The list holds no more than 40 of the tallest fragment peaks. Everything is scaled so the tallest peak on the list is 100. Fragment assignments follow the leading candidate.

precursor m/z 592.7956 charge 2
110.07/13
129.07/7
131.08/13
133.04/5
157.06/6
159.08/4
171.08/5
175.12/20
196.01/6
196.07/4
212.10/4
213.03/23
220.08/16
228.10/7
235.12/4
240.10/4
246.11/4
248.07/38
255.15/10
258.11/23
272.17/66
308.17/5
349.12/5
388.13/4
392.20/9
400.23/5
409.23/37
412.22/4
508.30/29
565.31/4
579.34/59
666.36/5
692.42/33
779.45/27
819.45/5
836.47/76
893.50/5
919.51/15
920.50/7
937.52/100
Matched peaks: 175.12 [y(1)], 272.17 [y(2)], 409.23 [y(3)], 508.30 [y(4)], 579.34 [y(5)], 692.42 [y(6)], 779.45 [y(7)], 836.47 [y(8)], 937.52 [y(9)], 248.07 [b(2)], 349.12 [b(3)], 255.15 [y(2)-17], 392.20 [y(3)-17], 819.45 [y(8)-17], 919.51 [y(9)-18], 920.50 [y(9)-17], 388.13 [b(4)-18], 220.08 [a(2)], 131.08 [TG-28 internal], 159.08 [TG internal], 228.10 [TGS-18 internal], 235.12 [HP internal], 246.11 [TGS internal], 308.17 [AVH internal], 110.07 [immonium H], 133.04 [immonium C(cam)]
Peptide: SC[+57.0215]TGSLAVHPR, probability 99%
Modifications: carbamidomethylation on C2; Molecular formula: C48H81N17O16S; Mass error: -0.1 ppm; Intensity explained: 85%; Bond coverage: 9 of 10; Observed mass: 1183.577 Da

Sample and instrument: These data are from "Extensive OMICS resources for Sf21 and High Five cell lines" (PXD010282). Organisms in this study: Spodoptera frugiperda and Trichoplusia ni. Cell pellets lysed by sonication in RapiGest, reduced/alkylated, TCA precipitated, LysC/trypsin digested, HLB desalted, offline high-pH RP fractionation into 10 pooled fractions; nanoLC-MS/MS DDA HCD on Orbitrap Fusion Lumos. Recorded for this sample: strain: Sf21; material: cells; extract: tryptic peptides, high pH reversed-phase prefractionated; method: MaxQuant Andromeda peak list, HCD FTMS. Proteins were digested with trypsin. Peaks come from MaxQuant's processed lists, in which most multiply charged fragments are given as 1+.